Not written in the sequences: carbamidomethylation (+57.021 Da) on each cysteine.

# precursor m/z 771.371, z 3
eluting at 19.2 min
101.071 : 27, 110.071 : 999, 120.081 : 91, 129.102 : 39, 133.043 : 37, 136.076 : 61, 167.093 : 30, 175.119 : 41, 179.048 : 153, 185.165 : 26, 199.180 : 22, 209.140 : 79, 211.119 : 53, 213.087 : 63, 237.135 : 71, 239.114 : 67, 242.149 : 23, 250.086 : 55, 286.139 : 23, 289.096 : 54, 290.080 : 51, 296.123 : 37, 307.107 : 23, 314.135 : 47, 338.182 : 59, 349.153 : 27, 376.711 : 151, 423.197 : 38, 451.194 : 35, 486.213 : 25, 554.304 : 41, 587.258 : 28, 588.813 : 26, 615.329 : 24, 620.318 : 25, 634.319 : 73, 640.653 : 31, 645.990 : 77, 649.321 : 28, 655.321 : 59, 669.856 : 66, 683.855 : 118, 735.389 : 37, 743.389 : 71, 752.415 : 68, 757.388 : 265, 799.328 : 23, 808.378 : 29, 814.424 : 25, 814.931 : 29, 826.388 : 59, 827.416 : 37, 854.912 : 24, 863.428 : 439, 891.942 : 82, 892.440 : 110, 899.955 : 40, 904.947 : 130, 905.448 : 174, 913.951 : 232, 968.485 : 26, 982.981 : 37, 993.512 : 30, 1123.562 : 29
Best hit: RGGRPLDQVQCVFPDTHVAC, 99%
Modifications: only the fixed ones
Formula: C97H154N32O30S2
Cleavages seen: 10 of 19
Source protein: NACHT, LRR and PYD domains-containing protein 3 (Nlrp3, Q8R4B8)
Position in protein: 694-713
Precursor neutral mass: 2311.091 Da
Peptide ends: one end was not made by the enzyme
Order not shown by the fragments: R1-D7, Q8-Q10, P14-D15
Fragment assignments: 179.05 [y1] | 250.09 [y2] | 349.15 [y3] | 486.21 [y4] | 587.26 [y5] | 752.42 [b7] | 376.71 [b7(2+)] | 554.30 [b10(2+)] | 634.32 [b11(2+)] | 683.86 [b12(2+)] | 757.39 [b13(2+)] | 863.43 [b15(2+)] | 913.95 [b16(2+)] | 735.39 [b7-17] | 854.91 [b15-17(2+)] | 904.95 [b16-18(2+)] | 209.14 [internal HV-28] | 211.12 [internal TH-28] | 213.09 [internal PD] | 237.14 [internal HV] | 239.11 [internal TH] | 289.10 [internal QC] | 296.12 [internal PDT-18] | 314.14 [internal PDT] | 338.18 [internal THV] | 451.19 [internal PDTH] | 101.07 [imm Q] | 110.07 [imm H] | 120.08 [imm F] | 133.04 [imm C(cam)] | 905.45 [b16-18(2+)+i]

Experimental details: The specimen is from Mus musculus. Digestion enzyme: trypsin. The measurements used Q Exactive HF as the mass spectrometer and HCD for fragmentation.